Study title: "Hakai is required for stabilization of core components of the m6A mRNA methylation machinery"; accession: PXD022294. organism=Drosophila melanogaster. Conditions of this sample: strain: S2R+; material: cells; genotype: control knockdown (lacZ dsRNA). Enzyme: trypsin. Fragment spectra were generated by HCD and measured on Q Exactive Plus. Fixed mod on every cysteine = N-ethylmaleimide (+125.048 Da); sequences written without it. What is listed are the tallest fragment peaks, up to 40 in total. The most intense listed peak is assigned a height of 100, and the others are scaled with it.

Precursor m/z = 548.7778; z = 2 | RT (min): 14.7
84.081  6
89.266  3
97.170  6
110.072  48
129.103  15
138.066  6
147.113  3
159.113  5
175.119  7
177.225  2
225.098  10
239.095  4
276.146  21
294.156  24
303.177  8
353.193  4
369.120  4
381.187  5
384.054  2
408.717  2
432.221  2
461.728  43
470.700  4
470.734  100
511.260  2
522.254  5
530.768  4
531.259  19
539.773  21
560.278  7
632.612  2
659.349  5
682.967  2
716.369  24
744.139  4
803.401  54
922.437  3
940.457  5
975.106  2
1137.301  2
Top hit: GVHSGVQEGAR, high, 99%
Theoretical neutral mass: 1095.5421 Da | Backbone bonds with an ion: 8 of 10 | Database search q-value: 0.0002 | From protein: Trifunctional purine biosynthetic protein adenosine-3 (Gart, P00967) | Protein positions: 907-917 | Residues the ladder does not order: G1-V2, G9-A10
Fragment ions:
84.081  6 none
89.266  3 none
97.170  6 none
110.072  48 Imm-H
129.103  15 a2
138.066  6 none
147.113  3 none
159.113  5 none
175.119  7 y1
177.225  2 none
225.098  10 int. HS
239.095  4 none
276.146  21 b3-H2O
294.156  24 b3
303.177  8 y3
353.193  4 a4
369.120  4 none
381.187  5 b4
384.054  2 none
408.717  2 none
432.221  2 y4
461.728  43 none
470.700  4 none
470.734  100 y9(2+)
511.260  2 y10-H2O(2+)
522.254  5 none
530.768  4 none
531.259  19 none
539.773  21 precursor-H2O(2+)
560.278  7 y5
632.612  2 none
659.349  5 y6
682.967  2 none
716.369  24 y7
744.139  4 none
803.401  54 y8
922.437  3 b10
940.457  5 y9
975.106  2 none
1137.301  2 none